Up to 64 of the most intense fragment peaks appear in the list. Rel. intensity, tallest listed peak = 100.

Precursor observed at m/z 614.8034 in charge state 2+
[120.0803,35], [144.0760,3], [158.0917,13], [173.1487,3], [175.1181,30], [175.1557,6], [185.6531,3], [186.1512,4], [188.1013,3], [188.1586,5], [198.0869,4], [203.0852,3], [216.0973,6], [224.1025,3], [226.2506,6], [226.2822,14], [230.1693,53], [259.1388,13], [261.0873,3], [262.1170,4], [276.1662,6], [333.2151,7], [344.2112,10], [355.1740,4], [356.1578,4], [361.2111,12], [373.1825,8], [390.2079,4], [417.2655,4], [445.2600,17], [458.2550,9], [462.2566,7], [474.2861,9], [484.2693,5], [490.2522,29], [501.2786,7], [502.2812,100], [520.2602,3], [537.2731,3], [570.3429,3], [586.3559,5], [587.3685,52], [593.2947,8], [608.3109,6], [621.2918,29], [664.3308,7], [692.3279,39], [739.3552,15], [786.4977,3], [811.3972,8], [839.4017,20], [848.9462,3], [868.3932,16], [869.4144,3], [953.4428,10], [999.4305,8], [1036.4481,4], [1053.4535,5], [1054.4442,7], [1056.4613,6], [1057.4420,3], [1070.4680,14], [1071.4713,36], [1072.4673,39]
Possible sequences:
1. (tmt)-MEMAFNTR (confident)
Theoretical neutral mass: 1227.5943 Da
Error: -1.7 ppm
Matched intensity: 47%
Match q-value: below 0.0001
Source protein: Neurolysin, mitochondrial (NLN, Q9BYT8)
Position in protein: 264-271
Taxon: Homo sapiens
Observed mass: 1227.592 Da
Marked peaks:
  175.1181 y1
  276.1662 y2
  390.2079 y3
  537.2731 y4
  608.3109 y5
  739.3552 y6
  868.3932 y7
  361.2111 b1
  490.2522 b2
  621.2918 b3
  692.3279 b4
  839.4017 b5
  953.4428 b6
  158.0917 y1-NH3
  259.1388 y2-NH3
  373.1825 y3-NH3
  333.2151 a1
  462.2566 a2
  593.2947 a3
  664.3308 a4
  811.3972 a5
  120.0803 imm F
  230.1693 tag ion

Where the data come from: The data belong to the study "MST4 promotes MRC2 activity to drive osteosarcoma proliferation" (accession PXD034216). The sample derives from Homo sapiens. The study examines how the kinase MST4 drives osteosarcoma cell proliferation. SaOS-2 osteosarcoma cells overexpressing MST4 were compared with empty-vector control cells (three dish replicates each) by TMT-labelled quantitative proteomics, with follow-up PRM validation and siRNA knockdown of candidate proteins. Enzymatic digestion was performed using trypsin. MS instrument: Orbitrap Fusion | fragmentation: HCD.